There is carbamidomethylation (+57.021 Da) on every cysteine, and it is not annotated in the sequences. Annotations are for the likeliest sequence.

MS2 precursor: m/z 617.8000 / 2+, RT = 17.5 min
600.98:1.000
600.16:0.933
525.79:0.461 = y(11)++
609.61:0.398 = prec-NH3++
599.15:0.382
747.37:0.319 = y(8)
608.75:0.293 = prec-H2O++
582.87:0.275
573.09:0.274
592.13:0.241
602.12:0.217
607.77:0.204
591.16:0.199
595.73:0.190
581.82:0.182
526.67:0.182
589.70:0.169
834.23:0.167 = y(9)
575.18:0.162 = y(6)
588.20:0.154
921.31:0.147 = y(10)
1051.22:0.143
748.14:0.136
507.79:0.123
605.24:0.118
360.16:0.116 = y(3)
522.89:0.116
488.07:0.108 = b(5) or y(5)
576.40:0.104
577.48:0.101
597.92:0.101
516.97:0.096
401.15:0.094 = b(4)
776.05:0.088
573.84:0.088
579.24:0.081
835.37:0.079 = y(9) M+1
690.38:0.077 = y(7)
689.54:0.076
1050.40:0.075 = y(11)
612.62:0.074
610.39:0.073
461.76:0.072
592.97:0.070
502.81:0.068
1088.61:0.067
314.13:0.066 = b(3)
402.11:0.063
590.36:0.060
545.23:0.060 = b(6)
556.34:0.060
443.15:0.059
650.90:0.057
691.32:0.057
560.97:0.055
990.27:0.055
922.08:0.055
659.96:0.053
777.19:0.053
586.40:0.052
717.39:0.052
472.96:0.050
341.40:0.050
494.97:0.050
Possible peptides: {"LAESSGDSGANVK": "very high"}
Modified residues: none
Calculated mass: 1233.5837 Da
Share of listed intensity explained: 26%
Neutral mass: 1233.585 Da
Residues the ladder does not order: L1-A2, S8-A10, N11-K13

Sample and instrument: The protease used was trypsin. The experiment used CID for fragmentation. Fragment masses are of low resolution, good to about 0.5 m/z.